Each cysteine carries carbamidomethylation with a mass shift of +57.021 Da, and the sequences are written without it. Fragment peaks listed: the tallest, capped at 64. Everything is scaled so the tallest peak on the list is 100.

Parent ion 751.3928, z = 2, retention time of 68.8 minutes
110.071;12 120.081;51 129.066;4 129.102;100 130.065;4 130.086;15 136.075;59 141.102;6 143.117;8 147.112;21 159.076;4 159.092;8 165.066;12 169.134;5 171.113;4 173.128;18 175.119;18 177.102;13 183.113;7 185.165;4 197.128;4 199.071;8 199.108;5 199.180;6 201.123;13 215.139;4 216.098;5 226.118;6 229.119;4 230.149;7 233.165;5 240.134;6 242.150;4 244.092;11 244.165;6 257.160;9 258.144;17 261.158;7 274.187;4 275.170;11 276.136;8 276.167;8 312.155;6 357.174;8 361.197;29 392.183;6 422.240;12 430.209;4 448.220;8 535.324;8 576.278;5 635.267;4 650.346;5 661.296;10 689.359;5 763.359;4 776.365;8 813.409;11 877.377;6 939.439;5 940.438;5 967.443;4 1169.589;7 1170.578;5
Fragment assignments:
147.112,y1
275.170,y2
422.240,y3
535.324,y4
650.346,y5
813.409,y6
1169.589,y9
448.220,b4
576.278,b5
689.359,b6
967.443,b8
129.102,y1-H2O
130.086,y1-NH3
257.160,y2-H2O
258.144,y2-NH3
430.209,b4-H2O
177.102,a2
357.174,int(DQI)
392.183,int(IYD)
120.081,imm. F
136.075,imm. Y
Suggested sequence: GFKDQIYDIFQK
P(correct): 90%
Modified residues: none
Elemental formula: C71H104N16O20
Theoretical neutral mass: 1500.7613 Da
Share of listed intensity explained: 54%
Bonds covered: 9 of 11
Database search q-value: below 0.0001
From protein: Eukaryotic initiation factor 4A-I (EIF4A1, P60842)
Observed mass: 1500.771 Da

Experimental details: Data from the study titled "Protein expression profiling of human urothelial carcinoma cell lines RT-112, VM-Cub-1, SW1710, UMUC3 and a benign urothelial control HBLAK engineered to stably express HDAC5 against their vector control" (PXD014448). The sample was prepared from Homo sapiens. Protein cleavage by trypsin. Note that the data were acquired on Q Exactive with HCD fragmentation.